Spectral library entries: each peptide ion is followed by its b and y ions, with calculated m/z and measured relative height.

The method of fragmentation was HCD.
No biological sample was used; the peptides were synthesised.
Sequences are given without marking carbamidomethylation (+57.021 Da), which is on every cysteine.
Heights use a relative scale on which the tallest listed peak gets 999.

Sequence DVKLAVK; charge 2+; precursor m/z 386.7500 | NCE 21
147.113:211 = y1|215.103:134 = b2|246.181:30 = y2|264.163:2 = b5(2+)|279.702:76 = y5(2+)|317.218:39 = y3|329.237:999 = y6(2+)|343.198:11 = b3|430.302:147 = y4|456.282:23 = b4
527.319:53 = b5|558.397:314 = y5|626.387:73 = b6|657.466:5 = y6

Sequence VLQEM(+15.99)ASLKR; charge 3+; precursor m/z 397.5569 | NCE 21
175.119:17 = y1|213.160:174 = b2|252.169:5 = y4(2+)|287.687:6 = y5(2+)|303.214:8 = y2|341.218:16 = b3|361.205:25 = y6(2+)|416.298:9 = y3|425.726:150 = y7(2+)|489.755:999 = y8(2+)
503.330:17 = y4|546.298:562 = y9(2+)|574.367:19 = y5|721.403:25 = y6|850.445:22 = y7

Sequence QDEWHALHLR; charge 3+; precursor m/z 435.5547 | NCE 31
175.119:455 = y1|213.135:230 = y3(2+)|269.677:43 = y4(2+)|288.203:365 = y2|305.195:209 = y5(2+)|373.725:966 = y6(2+)|425.262:689 = y3|466.764:303 = y7(2+)|531.286:46 = y8(2+)|538.346:639 = y4
588.799:98 = y9(2+)|609.383:999 = y5|746.442:214 = y6

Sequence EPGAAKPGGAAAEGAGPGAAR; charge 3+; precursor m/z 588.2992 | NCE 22
175.119:25 = y1|227.103:19 = b2|236.137:182 = y5(2+)|246.156:68 = y2|264.648:113 = y6(2+)|300.167:53 = y7(2+)|317.193:26 = y3|328.677:127 = y8(2+)|374.215:35 = y4|393.199:161 = y9(2+)
428.717:190 = y10(2+)|454.235:28 = b11(2+)|464.236:47 = y11(2+)|471.267:514 = y5|489.754:76 = b12(2+)|499.754:12 = y12(2+)|528.289:908 = y6|554.275:136 = b13(2+)|582.786:52 = b14(2+)|599.326:333 = y7
605.302:65 = y15(2+)|618.304:95 = b15(2+)|646.815:69 = b16(2+)|656.347:999 = y8|669.350:67 = y16(2+)|695.341:27 = b17(2+)|704.868:150 = y17(2+)|768.898:137 = y19(2+)|785.390:366 = y9|856.427:117 = y10
927.464:16 = y11|978.500:15 = b12

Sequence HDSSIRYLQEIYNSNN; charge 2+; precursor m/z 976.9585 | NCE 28
247.104:136 = y2|253.093:491 = b2|334.136:144 = y3|448.179:170 = y4|615.299:810 = b10(2+)|671.841:624 = b11(2+)|753.373:544 = b12(2+)|810.394:999 = b13(2+)|853.910:813 = b14(2+)|910.932:315 = b15(2+)
972.490:306 = b8|1229.591:500 = b10|1342.675:943 = b11|1505.738:409 = b12

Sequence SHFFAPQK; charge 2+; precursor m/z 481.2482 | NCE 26
147.113:126 = y1|225.098:999 = b2|275.171:30 = y2|295.640:3 = b5(2+)|344.166:25 = b6(2+)|372.167:286 = b3|372.224:408 = y3|408.195:6 = b7(2+)|437.732:265 = y7(2+)|443.261:130 = y4
519.235:81 = b4|590.272:194 = b5|590.330:140 = y5|687.325:36 = b6|737.398:836 = y6|815.383:68 = b7

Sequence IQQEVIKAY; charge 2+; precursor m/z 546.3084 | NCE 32
182.081:422 = y1|242.150:833 = b2|253.118:234 = y2|370.208:130 = b3|381.213:999 = y3|489.766:37 = y8(2+)|494.297:476 = y4|499.251:132 = b4|593.366:160 = y5|598.320:170 = b5
711.404:47 = b6|722.408:214 = y6|850.467:429 = y7|910.536:40 = b8|978.525:101 = y8

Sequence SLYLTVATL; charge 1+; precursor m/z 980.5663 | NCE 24
233.150:37 = y2|304.187:70 = y3|364.187:291 = b3|403.255:43 = y4|477.271:410 = b4|504.303:298 = y5|578.318:706 = b5|677.387:688 = b6|748.424:999 = b7|780.450:124 = y7
849.472:566 = b8

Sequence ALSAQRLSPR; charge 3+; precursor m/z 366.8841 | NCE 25
175.119:7 = y1|185.128:43 = b2|272.172:7 = y2|314.698:3 = y5(2+)|359.204:8 = y3|378.727:14 = y6(2+)|414.240:46 = b8(2+)|414.246:46 = y7(2+)|457.762:999 = y8(2+)|472.288:11 = y4
514.304:95 = y9(2+)|756.448:1 = y6

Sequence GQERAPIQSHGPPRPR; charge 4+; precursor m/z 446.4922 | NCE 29
175.119:48 = y1|186.087:149 = b2|271.638:42 = b5(2+)|272.172:55 = y2|272.824:69 = y7(3+)|301.835:53 = y8(3+)|311.693:57 = y5(2+)|320.164:305 = b6(2+)|340.204:206 = y6(2+)|344.521:48 = y9(3+)
376.706:87 = b7(2+)|408.733:226 = y7(2+)|420.214:57 = b12(3+)|440.735:55 = b8(2+)|452.249:859 = y8(2+)|490.280:103 = y13(3+)|516.278:999 = y9(2+)|533.294:858 = y14(3+)|542.268:373 = b5|572.820:186 = y10(2+)
581.292:74 = b11(2+)|621.347:130 = y11(2+)|622.378:78 = y5|679.400:82 = y6|752.405:204 = b7|967.496:38 = b9

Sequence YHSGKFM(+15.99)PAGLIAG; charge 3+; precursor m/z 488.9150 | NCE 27
147.076:350 = y2|260.160:11 = y3|301.130:185 = b2|388.162:22 = b3|434.195:8 = b7(2+)|445.183:3 = b4|518.239:42 = b9(2+)|546.750:157 = b10(2+)|573.278:5 = b5|603.292:999 = b11(2+)
651.337:20 = y13(2+)|659.834:261 = b12(2+)|695.353:5 = b13(2+)|720.346:5 = b6|867.382:44 = b7|1035.472:6 = b9|1092.493:6 = b10|1205.577:39 = b11

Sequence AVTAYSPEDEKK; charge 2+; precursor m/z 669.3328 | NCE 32
147.113:75 = y1|171.113:659 = b2|272.160:452 = b3|275.208:164 = y2|343.198:192 = b4|373.190:110 = y6(2+)|404.250:143 = y3|416.706:66 = y7(2+)|498.238:171 = y8(2+)|506.261:52 = b5
519.277:127 = y4|533.756:118 = y9(2+)|584.280:452 = y10(2+)|593.293:35 = b6|633.814:42 = y11(2+)|648.320:38 = y5|745.373:938 = y6|832.405:999 = y7|934.415:5 = b9|995.468:925 = y8
1066.505:414 = y9|1167.553:631 = y10

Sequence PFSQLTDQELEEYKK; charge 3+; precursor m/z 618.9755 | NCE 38
147.113:599 = y1|245.128:552 = b2|275.208:454 = y2|284.160:206 = y4(2+)|332.160:340 = b3|405.224:66 = y6(2+)|438.271:476 = y3|460.219:999 = b4|567.314:380 = y4|573.303:464 = b5
591.288:53 = y9(2+)|674.351:141 = b6|696.356:614 = y5|789.378:213 = b7|809.440:552 = y6|938.483:340 = y7|1046.479:59 = b9|1066.542:128 = y8|1181.568:119 = y9|1282.616:160 = y10
1395.700:72 = y11